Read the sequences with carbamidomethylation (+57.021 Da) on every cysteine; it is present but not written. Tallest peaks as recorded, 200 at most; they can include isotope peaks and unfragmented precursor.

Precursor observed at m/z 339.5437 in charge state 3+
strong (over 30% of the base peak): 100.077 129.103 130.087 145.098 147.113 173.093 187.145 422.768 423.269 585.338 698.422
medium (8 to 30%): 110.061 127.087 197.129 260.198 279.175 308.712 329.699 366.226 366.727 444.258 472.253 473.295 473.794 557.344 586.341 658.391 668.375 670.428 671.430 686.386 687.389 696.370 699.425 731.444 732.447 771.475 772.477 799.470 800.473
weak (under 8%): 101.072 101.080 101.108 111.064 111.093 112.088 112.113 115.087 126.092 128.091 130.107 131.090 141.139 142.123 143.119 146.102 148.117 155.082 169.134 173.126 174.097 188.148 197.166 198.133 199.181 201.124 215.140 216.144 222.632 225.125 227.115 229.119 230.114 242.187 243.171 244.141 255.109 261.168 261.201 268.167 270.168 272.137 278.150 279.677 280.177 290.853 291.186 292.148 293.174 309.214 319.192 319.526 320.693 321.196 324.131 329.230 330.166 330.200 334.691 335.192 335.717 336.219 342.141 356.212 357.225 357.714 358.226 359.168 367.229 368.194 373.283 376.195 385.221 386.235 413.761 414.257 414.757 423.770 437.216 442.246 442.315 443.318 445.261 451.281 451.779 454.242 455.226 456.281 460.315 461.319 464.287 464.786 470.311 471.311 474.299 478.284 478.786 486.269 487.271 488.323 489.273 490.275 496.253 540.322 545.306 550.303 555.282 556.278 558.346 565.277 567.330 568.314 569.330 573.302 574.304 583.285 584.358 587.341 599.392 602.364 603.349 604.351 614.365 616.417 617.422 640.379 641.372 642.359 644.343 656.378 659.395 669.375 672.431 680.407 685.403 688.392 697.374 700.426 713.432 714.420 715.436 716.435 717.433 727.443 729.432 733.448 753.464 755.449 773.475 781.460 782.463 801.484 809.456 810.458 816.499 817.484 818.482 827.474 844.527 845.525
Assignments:
147.11  y1
260.20  y2
373.28  y3
187.15  y3^2
460.32  y4
616.42  y5
308.71  y5^2
731.44  y6
366.23  y6^2
844.53  y7
422.77  y7^2
473.30  y8^2
173.09  b2
644.34  b6
129.10  y1-H2O
130.09  y1-NH3
242.19  y2-H2O
243.17  y2-NH3
599.39  y5-NH3
713.43  y6-H2O
714.42  y6-NH3
357.71  y6-NH3^2
413.76  y7-H2O^2
414.26  y7-NH3^2
464.29  y8-H2O^2
155.08  b2-H2O
268.17  b3-H2O
145.10  a2
197.13  int TL-H2O
201.12  int SL
215.14  int TL
216.14  int RS-CO
229.12  int LD
244.14  int RS
272.14  int DR
330.17  int TLD
357.23  int RSL
359.17  int DRS
385.22  int LDR
470.31  int RSLL
472.25  int LDRS
486.27  int TLDR
101.11  imm K
112.09  imm R-NH3
130.11  y1-H2O isotope
131.09  y1-NH3 isotope
146.10  a2 isotope
148.12  y1 isotope
174.10  b2 isotope
198.13  int TL-H2O isotope
261.20  y2 isotope
309.21  y5^2 isotope
358.23  int RSL isotope
366.73  y6^2 isotope
367.23  y6^2 2nd isotope
414.76  y7-NH3^2 isotope
423.27  y7^2 isotope
423.77  y7^2 2nd isotope
461.32  y4 isotope
464.79  y8-H2O^2 isotope
471.31  int RSLL isotope
473.79  y8^2 isotope
474.30  y8^2 2nd isotope
487.27  int TLDR isotope
617.42  y5 isotope
732.45  y6 isotope
733.45  y6 2nd isotope
845.53  y7 isotope
Putative peptide: ATLDRSLLK
Confidence: near certain
Mods: none; Chemical formula: C44H81N13O14; Precursor mass error: +6.6 ppm; Protein: Thiosulfate sulfurtransferase (TST, Q16762); Location: 155-163; Protein's organism: Homo sapiens

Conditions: The sample derives from Homo sapiens. Experimental condition: method: Q Exactive, LC-MS/MS. Proteins were digested with trypsin. MS2 fragmentation method: HCD.